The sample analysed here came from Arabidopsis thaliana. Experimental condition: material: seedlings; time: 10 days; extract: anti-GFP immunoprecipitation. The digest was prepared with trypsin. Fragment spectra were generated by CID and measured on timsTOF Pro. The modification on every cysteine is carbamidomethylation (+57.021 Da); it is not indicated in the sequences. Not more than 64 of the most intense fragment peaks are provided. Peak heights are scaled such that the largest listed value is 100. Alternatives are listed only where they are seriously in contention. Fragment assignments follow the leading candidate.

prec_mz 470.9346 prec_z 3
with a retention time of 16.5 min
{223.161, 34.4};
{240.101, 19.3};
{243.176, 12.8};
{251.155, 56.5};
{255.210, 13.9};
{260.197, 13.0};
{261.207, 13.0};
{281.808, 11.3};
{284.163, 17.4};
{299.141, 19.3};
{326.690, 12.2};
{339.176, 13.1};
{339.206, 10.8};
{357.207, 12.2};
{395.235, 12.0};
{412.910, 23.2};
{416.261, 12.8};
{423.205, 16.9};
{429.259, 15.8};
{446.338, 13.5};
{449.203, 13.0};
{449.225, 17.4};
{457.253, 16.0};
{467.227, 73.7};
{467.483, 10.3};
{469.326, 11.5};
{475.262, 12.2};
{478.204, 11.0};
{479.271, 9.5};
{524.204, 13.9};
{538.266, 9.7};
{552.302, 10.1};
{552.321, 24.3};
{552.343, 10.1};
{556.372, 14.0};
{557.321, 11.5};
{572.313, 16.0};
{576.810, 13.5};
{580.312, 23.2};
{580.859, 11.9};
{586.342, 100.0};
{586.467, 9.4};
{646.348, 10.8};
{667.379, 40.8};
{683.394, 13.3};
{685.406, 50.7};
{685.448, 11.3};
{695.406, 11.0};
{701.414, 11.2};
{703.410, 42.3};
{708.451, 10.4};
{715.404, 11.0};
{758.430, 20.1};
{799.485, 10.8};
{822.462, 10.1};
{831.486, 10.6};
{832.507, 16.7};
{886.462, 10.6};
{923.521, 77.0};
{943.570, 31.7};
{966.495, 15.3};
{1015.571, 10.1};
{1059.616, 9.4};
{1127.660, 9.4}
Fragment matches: 223.16: y_4 2+ | 243.18: y_2-NH3 | 251.16: b_2 | 260.20: y_2 | 449.23: b_4-H2O | 467.23: b_4 | 552.32: a_5 | 557.32: y_5-NH3 | 572.31: y_10-NH3 2+ | 580.31: b_5 | 703.41: y_6 | 831.49: y_7 | 966.50: b_8 | 1059.62: y_9
What it could be:
  HLTDLKEEGKIK | 99%
Intensity explained: 29%
Bonds covered: 7 of 11
Stretches of unproven order: H1-L2, G9-K10, I11-K12